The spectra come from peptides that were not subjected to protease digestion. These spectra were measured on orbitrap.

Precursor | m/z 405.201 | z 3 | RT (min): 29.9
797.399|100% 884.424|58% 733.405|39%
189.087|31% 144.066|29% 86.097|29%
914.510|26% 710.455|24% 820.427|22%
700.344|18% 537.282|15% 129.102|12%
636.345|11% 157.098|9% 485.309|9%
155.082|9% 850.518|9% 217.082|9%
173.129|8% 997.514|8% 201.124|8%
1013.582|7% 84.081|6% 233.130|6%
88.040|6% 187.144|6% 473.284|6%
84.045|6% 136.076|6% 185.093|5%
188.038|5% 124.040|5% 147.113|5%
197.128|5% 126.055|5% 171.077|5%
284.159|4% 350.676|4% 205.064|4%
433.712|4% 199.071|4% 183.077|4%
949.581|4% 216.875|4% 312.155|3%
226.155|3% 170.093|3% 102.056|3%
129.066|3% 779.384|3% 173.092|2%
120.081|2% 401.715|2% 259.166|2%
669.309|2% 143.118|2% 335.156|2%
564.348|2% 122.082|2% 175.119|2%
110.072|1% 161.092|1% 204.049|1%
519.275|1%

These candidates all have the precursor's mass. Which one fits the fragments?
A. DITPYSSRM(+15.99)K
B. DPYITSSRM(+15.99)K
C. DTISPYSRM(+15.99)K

C, which is DTISPYSRM(+15.99)K.

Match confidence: 99%
Peak annotations: 147.11 = y1; 537.28 = y4; 700.34 = y5; 350.68 = y5^2; 797.40 = y6; 884.42 = y7; 997.51 = y8; 217.08 = b2; 129.10 = y1-18; 473.28 = y4-64; 519.28 = y4-18; 636.35 = y5-64; 733.41 = y6-64; 779.38 = y6-18; 820.43 = y7-64; 433.71 = y7-18^2; 199.07 = b2-18; 312.16 = b3-18; 88.04 = a1; 189.09 = a2; 157.10 = SP-28 internal; 173.13 = IS-28 internal; 185.09 = SP internal; 201.12 = IS internal; 84.08 = imm K-17; 86.10 = imm L/I; 136.08 = imm Y